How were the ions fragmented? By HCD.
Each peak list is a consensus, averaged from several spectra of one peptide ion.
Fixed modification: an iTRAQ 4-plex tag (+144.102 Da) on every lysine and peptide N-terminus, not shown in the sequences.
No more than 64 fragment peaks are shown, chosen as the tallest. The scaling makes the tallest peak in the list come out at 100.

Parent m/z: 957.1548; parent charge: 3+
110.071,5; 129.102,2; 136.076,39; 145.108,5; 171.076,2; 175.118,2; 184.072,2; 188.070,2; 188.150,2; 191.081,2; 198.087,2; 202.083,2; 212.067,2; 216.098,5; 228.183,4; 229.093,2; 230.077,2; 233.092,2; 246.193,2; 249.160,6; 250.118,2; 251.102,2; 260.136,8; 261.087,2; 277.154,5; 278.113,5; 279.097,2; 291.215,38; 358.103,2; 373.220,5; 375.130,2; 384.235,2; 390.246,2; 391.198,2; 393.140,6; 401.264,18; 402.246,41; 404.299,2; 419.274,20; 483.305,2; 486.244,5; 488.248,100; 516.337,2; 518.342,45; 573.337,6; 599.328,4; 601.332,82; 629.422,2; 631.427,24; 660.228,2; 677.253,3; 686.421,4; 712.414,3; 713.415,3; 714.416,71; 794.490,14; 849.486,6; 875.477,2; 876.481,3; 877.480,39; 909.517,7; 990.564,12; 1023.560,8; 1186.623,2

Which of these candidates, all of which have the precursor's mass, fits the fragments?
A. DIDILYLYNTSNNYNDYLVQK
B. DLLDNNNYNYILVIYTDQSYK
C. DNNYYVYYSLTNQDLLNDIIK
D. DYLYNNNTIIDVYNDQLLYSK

A
Count the b and y ions that match: 15 for A, 4 for B, 3 for C and 3 for D.

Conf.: almost certain, 99%
Ion assignments: Imm-Y = 136.076, whole tag = 145.108, SN-H2O internal = 184.072, NT-H2O internal = 198.087, SN internal = 202.083, NT internal = 216.098, NN internal = 229.093, ND internal = 230.077, LY-CO internal = 249.160, YN-CO internal = 250.118, DY-CO internal = 251.102, b_1 = 260.136, LY internal = 277.154, YN internal = 278.113, DY internal = 279.097, y_1 = 291.215, b_2 = 373.220, LYN internal = 391.198, YND internal = 393.140, y_2-H2O = 401.264, y_2-NH3 = 402.246, y_2 = 419.274, b_3 = 488.248, y_3 = 518.342, a_4 = 573.337, b_4 = 601.332, y_4 = 631.427, a_5 = 686.421, b_5 = 714.416, y_5 = 794.490, a_6 = 849.486, b_6 = 877.480, y_6 = 909.517, b_7 = 990.564, y_7 = 1023.560, y_8 = 1186.623